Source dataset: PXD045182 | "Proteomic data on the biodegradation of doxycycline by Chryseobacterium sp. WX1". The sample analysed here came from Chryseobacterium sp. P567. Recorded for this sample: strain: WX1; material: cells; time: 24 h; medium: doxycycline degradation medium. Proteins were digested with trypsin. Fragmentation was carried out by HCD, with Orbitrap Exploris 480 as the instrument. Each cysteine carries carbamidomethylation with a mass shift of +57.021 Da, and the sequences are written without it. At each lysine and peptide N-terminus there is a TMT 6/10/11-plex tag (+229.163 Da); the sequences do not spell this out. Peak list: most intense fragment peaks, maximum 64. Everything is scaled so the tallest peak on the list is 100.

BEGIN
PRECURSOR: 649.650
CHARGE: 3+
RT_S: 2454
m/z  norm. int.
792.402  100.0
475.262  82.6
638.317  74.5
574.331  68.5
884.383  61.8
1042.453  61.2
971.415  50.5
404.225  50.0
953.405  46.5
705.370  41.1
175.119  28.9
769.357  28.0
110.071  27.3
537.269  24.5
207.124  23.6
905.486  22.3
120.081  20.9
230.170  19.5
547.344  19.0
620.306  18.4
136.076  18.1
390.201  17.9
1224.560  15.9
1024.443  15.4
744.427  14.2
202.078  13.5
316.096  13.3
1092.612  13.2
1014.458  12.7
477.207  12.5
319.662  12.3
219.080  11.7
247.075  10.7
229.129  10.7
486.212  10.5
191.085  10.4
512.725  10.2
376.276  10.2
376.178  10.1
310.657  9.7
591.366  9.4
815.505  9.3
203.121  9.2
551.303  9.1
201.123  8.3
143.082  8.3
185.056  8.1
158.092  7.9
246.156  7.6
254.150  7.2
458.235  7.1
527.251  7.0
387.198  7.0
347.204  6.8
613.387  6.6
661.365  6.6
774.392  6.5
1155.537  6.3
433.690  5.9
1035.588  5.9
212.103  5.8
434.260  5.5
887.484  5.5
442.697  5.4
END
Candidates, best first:
1) CFTMDSALSMVAGTAR, very high, 99%
Elemental formula: C78[13C]4H136N21[15N]O26S3; Intensity explained: 75%; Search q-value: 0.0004; Observed mass: 1945.928 Da; Stretches of unproven order: none
Fragment matches: 120.081 [imm F], 158.092 [y_1-NH3], 175.119 [y_1], 191.085 [int. SM-CO], 201.123 [int. LS], 219.080 [int. SM], 229.129 [y_2-NH3], 230.170 [whole tag], 246.156 [y_2], 247.075 [int. MD], 347.204 [y_3], 387.198 [y_4-NH3], 390.201 [b_1], 404.225 [y_4], 458.235 [y_5-NH3], 475.262 [y_5], 537.269 [b_2], 574.331 [y_6], 620.306 [b_3-H2O], 638.317 [b_3], 705.370 [y_7], 769.357 [b_4], 774.392 [y_8-H2O], 792.402 [y_8], 884.383 [b_5], 887.484 [y_9-H2O], 905.486 [y_9], 953.405 [b_6-H2O], 971.415 [b_6], 1014.458 [a_7], 1024.443 [b_7-H2O], 1042.453 [b_7], 1155.537 [b_8], 1224.560 [b_9-H2O]